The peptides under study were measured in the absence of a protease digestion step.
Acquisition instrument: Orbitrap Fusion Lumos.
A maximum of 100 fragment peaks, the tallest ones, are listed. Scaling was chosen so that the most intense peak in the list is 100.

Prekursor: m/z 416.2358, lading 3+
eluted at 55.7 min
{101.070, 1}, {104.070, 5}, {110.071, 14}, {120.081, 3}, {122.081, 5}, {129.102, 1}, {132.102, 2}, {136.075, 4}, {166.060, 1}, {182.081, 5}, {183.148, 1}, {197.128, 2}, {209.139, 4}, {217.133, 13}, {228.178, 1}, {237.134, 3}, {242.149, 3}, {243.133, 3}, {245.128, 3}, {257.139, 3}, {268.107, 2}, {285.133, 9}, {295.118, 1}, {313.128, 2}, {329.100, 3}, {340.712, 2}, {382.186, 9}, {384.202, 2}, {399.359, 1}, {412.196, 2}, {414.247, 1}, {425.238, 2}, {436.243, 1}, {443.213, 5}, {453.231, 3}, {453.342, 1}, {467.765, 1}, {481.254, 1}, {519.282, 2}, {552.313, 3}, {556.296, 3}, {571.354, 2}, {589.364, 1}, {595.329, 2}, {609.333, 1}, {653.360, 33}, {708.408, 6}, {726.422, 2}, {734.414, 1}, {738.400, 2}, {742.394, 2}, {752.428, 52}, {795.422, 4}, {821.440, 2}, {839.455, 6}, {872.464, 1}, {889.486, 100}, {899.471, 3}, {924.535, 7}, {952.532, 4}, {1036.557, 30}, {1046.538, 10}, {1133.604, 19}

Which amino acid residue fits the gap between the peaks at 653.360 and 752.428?
That is a gap of 99.068, so it matches valine (V) (residue mass 99.068).

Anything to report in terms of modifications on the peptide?
No, none to report.

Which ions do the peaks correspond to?
889.486 (y7) | 752.428 (y6) | 653.360 (y5) | 1036.557 (y8) | 1133.604 (y9) | 110.071 (immonium H) | 217.133 (int PF-CO) | 382.186 (int PFH) | 285.133 (int FH) | 924.535 (a8) | 182.081 (y1) | 952.532 (b8) | 136.075 (immonium Y) | 209.139 (int HV-CO) | 237.134 (int HV) | 245.128 (int PF) | 552.313 (y4) | 120.081 (immonium F) | 257.139 (int FH-CO) | 738.400 (int PFHVTR) | 384.202 (int FHV) | 872.464 (y7-NH3) | 481.254 (int PFHV) | 183.148 (a2) | 734.414 (y6-H2O) | 467.765 (b8-H2O²⁺) | 436.243 (y7-H2O²⁺)

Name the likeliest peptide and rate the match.
LPFHVTRTLY
Certainty: 99%

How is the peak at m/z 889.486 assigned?
The ion y7 gives the peak at m/z 889.486; it corresponds to the last 7 residues (HVTRTLY), charge 1+.